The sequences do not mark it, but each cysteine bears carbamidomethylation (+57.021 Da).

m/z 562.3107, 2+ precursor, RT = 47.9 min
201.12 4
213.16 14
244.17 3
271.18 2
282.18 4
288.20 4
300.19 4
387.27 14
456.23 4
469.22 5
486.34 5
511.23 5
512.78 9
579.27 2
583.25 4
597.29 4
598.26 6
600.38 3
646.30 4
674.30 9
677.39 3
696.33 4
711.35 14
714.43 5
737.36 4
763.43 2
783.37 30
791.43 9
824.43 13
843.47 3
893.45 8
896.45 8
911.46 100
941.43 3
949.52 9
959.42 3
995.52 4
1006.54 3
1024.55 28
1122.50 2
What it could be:
1) VLSLLENWK with a sodium ion in place of a proton (+21.982 Da) (unlocalised) (confidence 90%)
Protein's organism: Galleria mellonella; Measured neutral mass: 1122.607 Da
Fragment annotation:
ion	m/z
y4	598.26
y5	711.35
y6	824.43
y7	911.46
y7²⁺	456.23
y8	1024.55
y8²⁺	512.78
b2	213.16
b3	300.19
b6	677.39
b7	791.43
y7-H2O	893.45
y8-H2O	1006.54
b3-H2O	282.18
a7	763.43
internal LS	201.12

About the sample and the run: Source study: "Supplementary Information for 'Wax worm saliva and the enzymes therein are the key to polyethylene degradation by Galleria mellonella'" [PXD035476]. The biological source of the sample is Galleria mellonella. Sample conditions: material: saliva; time: larva; medium: beeswax. Digestion enzyme: trypsin. Run on Q Exactive HF.